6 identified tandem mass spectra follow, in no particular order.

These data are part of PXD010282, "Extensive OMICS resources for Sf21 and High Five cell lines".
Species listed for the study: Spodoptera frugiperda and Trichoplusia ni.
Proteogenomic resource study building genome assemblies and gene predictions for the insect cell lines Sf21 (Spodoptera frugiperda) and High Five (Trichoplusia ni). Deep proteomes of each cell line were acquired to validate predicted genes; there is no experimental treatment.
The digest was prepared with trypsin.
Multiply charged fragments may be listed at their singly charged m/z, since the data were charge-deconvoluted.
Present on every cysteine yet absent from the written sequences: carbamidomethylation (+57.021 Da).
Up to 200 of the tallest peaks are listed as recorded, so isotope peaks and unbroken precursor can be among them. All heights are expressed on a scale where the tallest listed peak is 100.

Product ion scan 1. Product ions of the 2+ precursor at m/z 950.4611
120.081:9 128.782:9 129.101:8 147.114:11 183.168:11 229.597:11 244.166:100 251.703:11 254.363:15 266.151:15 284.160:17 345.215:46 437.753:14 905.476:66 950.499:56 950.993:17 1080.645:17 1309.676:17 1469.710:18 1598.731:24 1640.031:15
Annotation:
- 244.17: y2
- 345.22: y3
- 1598.73: y13
- 1469.71: y12
- 284.16: b3-H2O
- 1309.68: y11
- 147.11: y1
- 120.08: Imm-F
- 129.10: y1-H2O
Top hit: VTTECDNAQYFLLTPK
Chance of being right: 0.90

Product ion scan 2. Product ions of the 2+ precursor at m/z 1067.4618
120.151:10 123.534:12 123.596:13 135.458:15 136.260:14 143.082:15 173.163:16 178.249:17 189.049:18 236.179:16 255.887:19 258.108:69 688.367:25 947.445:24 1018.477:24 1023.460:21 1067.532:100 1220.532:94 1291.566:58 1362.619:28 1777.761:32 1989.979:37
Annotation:
- 1220.53: y14
- 258.11: b3
- 1291.57: y15
- 1777.76: y21
- 1362.62: y16
- 688.37: y8
- 1018.48: y12
- 947.45: y11
- 143.08: b2
Top hit: AADVGGDADAASDAGSDAGGGDLAK
Chance of being right: 0.90

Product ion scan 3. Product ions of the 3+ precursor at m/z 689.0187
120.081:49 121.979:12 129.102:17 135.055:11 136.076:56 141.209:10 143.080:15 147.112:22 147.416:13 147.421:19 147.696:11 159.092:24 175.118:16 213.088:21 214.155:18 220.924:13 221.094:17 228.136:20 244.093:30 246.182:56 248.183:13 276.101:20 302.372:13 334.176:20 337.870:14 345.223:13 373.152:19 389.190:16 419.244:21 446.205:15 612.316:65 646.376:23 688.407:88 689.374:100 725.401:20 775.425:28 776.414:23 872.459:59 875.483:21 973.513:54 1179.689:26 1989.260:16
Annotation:
- 612.32: y5
- 872.46: y7
- 136.08: Imm-Y
- 246.18: y2
- 973.51: y8
- 120.08: Imm-F
- 147.11: y1
- 276.10: internal M(+15.99)Q
- 725.40: y6
- 334.18: b3
- 221.09: b2
- 129.10: y1-H2O
- 446.21: internal GLM(+15.99)Q
Top hit: YGLM(+15.99)QIAEGLTFLHNDVK
Chance of being right: 0.90

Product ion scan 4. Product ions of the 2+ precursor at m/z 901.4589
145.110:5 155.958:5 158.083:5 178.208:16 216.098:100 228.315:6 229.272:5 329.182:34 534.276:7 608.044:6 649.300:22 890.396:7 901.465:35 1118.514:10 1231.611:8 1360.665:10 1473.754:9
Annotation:
- 216.10: b2
- 901.47: parent^2
- 329.18: b3
- 649.30: y5
- 1118.51: y9
- 1360.67: y11
- 1473.75: y12
- 1231.61: y10
- 534.28: y4
Top hit: SQIIELNNQIDCINK
Chance of being right: 0.99

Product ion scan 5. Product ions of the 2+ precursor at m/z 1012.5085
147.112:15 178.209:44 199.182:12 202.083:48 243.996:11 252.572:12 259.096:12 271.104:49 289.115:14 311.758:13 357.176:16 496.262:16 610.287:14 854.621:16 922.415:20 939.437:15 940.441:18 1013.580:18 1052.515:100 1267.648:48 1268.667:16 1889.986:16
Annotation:
- 1052.52: y8
- 271.10: b3-H2O
- 202.08: b2
- 922.42: y7-NH3
- 496.26: y3
- 357.18: internal DLQ
- 939.44: y7
- 147.11: y1
- 610.29: y4
- 289.12: b3
Top hit: SNSLDLQTILQNSNWYK
Chance of being right: 0.90

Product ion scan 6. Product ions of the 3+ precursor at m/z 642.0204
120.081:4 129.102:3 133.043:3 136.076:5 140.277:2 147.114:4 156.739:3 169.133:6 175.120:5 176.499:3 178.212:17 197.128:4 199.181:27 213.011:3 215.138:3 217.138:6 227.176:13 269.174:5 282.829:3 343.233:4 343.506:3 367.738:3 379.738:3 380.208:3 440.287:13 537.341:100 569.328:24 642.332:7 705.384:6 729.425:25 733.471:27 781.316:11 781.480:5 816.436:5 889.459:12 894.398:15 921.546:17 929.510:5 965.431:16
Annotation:
- 537.34: y5
- 733.47: y7
- 199.18: a2
- 921.55: y9
- 227.18: b2
- 440.29: y4
- 705.38: y14-NH3^2
- 169.13: internal PV-CO
- 269.17: y5^2
- 197.13: internal PV
- 343.23: y3
- 147.11: y1
- 129.10: y1-H2O
Top hit: IIGDVSM(+15.99)ATVSTPVPPPVK
Chance of being right: 0.90